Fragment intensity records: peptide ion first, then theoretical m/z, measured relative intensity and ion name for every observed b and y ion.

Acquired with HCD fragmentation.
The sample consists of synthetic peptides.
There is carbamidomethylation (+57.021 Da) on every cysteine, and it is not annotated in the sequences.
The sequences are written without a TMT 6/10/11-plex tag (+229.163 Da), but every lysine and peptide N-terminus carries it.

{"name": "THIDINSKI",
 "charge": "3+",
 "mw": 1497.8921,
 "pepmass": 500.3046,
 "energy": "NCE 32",
 "peak_list": {"132.102": [0.010, "y1"],"234.642": [0.080, "b2 2+"],"291.184": [0.040, "b3 2+"],"331.218": [0.040, "b1"],"348.698": [1.000, "b4 2+"],"405.240": [0.080, "b5 2+"],"462.261": [0.080, "b6 2+"],"468.277": [0.430, "b2"],"489.360": [0.120, "y2"],"505.777": [0.020, "b7 2+"],"576.392": [0.230, "y3"],"581.361": [0.060, "b3"],"690.435": [0.270, "y4"],"696.388": [0.190, "b4"],"803.519": [0.060, "y5"],"809.472": [0.020, "b5"],"918.546": [0.050, "y6"]}}

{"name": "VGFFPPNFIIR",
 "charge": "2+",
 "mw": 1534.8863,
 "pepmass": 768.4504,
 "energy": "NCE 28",
 "peak_list": {"175.119": [0.410, "y1"],"288.203": [0.050, "y2"],"329.239": [0.710, "b1"],"386.260": [0.230, "b2"],"533.328": [0.520, "b3"],"680.397": [1.000, "b4"],"856.504": [0.930, "y7"],"988.545": [0.120, "b7"],"1003.572": [0.320, "y8"],"1135.614": [0.100, "b8"],"1150.641": [0.100, "y9"],"1207.662": [0.710, "y10"],"1248.698": [0.100, "b9"],"1361.782": [0.150, "b10"]}}

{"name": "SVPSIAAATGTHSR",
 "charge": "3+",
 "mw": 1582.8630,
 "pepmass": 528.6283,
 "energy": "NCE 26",
 "peak_list": {"175.119": [0.167, "y1"],"279.143": [0.083, "y5 2+"],"329.667": [0.250, "y6 2+"],"365.186": [0.250, "y7 2+"],"399.210": [0.083, "y3"],"400.704": [0.250, "y8 2+"],"416.271": [0.250, "b2"],"436.223": [0.250, "y9 2+"],"500.258": [0.167, "y4"],"557.279": [0.750, "y5"],"600.355": [0.917, "b4"],"634.341": [0.417, "y13 2+"],"658.327": [1.000, "y6"],"713.440": [0.667, "b5"],"729.364": [0.750, "y7"],"784.477": [0.333, "b6"],"800.401": [0.667, "y8"],"855.514": [0.167, "b7"],"871.438": [0.333, "y9"]}}

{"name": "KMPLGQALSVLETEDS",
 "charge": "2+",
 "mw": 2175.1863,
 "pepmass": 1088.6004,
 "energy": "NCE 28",
 "peak_list": {"221.077": [0.030, "y2"],"451.167": [0.080, "y4"],"580.210": [0.040, "y5"],"587.428": [0.180, "b1"],"649.407": [0.350, "b8 2+"],"692.923": [0.480, "b9 2+"],"693.294": [0.110, "y6"],"718.469": [0.240, "b2"],"742.457": [0.660, "b10 2+"],"792.362": [0.030, "y7"],"798.999": [0.790, "b11 2+"],"863.521": [1.000, "b12 2+"],"879.394": [0.050, "y8"],"914.044": [0.340, "b13 2+"],"928.605": [0.090, "b4"],"978.566": [0.290, "b14 2+"],"985.627": [0.030, "b5"],"1036.079": [0.700, "b15 2+"],"1113.685": [0.110, "b6"],"1184.723": [0.080, "b7"],"1297.807": [0.150, "b8"],"1384.839": [0.080, "b9"],"1458.732": [0.030, "y14"],"1483.907": [0.100, "b10"],"1596.991": [0.050, "b11"]}}

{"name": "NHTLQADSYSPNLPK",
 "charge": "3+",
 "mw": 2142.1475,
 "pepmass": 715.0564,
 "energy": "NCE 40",
 "peak_list": {"237.168": [0.040, "y2 2+"],"241.140": [0.050, "b2 2+"],"291.664": [0.190, "b3 2+"],"344.213": [0.130, "b1"],"348.206": [0.070, "b4 2+"],"376.276": [0.310, "y1"],"412.235": [0.200, "b5 2+"],"447.753": [0.040, "b6 2+"],"473.328": [1.000, "y2"],"481.272": [0.210, "b2"],"505.267": [0.110, "b7 2+"],"548.783": [0.030, "b8 2+"],"582.320": [0.210, "b3"],"586.413": [0.070, "y3"],"695.404": [0.200, "b4"],"700.456": [0.060, "y4"],"797.508": [0.120, "y5"],"823.462": [0.100, "b5"],"884.540": [0.030, "y6"],"894.500": [0.040, "b6"],"1009.526": [0.070, "b7"],"1096.558": [0.020, "b8"]}}

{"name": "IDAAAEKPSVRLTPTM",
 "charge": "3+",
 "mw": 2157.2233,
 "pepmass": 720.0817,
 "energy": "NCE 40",
 "peak_list": {"150.058": [0.060, "y1"],"251.106": [0.260, "y2"],"343.254": [0.390, "b1"],"348.159": [0.360, "y3"],"449.206": [0.060, "y4"],"458.281": [1.000, "b2"],"529.318": [0.300, "b3"],"579.350": [0.730, "b7 2+"],"600.355": [0.370, "b4"],"627.877": [0.040, "b8 2+"],"671.393": [0.390, "b5"],"679.905": [0.160, "y10 2+"],"718.392": [0.040, "y6"],"720.927": [0.140, "b10 2+"],"744.426": [0.050, "y11 2+"],"779.945": [0.070, "y12 2+"],"798.977": [0.020, "b11 2+"],"800.435": [0.240, "b6"],"815.463": [0.130, "y13 2+"],"817.460": [0.150, "y7"],"850.982": [0.160, "y14 2+"],"904.492": [0.050, "y8"],"908.495": [0.080, "y15 2+"],"1001.545": [0.670, "y9"],"1157.693": [0.030, "b7"],"1358.803": [0.020, "y10"]}}